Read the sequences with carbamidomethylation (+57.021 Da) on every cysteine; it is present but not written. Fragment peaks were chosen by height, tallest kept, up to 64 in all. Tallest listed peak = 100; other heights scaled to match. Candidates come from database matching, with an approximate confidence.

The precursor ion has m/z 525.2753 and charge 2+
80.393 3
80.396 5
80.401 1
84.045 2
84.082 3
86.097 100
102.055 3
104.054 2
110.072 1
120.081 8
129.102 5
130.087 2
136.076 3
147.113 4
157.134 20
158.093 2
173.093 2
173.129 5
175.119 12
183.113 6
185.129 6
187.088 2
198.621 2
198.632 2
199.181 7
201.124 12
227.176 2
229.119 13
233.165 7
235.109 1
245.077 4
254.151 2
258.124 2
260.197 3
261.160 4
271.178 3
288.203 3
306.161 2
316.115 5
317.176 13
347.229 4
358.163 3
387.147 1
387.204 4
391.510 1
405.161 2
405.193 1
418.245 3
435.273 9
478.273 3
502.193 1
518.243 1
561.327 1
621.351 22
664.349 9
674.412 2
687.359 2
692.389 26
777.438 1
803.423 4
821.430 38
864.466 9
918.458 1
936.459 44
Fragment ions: 86.097 is imm(L/I); 936.459 is y7; 821.430 is y6; 692.389 is y5; 621.351 is y4; 229.119 is b2; 175.119 is y1; 201.124 is a2; 435.273 is y3; 120.081 is imm(F); 233.165 is internal FL-CO; 316.115 is internal DEA; 245.077 is internal DE; 803.423 is y6-H2O; 261.160 is internal FL; 288.203 is y2; 418.245 is y3-NH3; 271.178 is y2-NH3; 102.055 is imm(E); 358.163 is b3; 84.045 is imm(E-H2O); 158.093 is y1-NH3; 258.124 is internal AW; 405.193 is internal AWF; 502.193 is internal DEAW
Leading candidate: IDEAWFLR, probability 0.99
Mods: none
Calculated monoisotopic mass: 1048.5342 Da
Explained intensity: 69%
Cleavages seen: 7 of 7
Protein: Tetratricopeptide repeat protein (FUT82_13950, A0A0B7GUY7)
Observed mass: 1048.536 Da
Residues whose order the peaks leave open: none
Likely co-fragmented peptide: ALSIWMSIK, charge 2, m/z 524.80; its peaks: 147.113 is y1; 185.129 is b2; 260.197 is y2; 347.229 is y3; 478.273 is y4; 664.349 is y5; 777.438 is y6; 864.466 is y7

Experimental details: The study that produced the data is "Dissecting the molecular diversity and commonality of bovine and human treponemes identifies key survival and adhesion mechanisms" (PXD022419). Recorded for this sample: organism: Treponema phagedenis; material: cell pellet. Peptides were produced with trypsin as the protease. Instrument used: Q Exactive.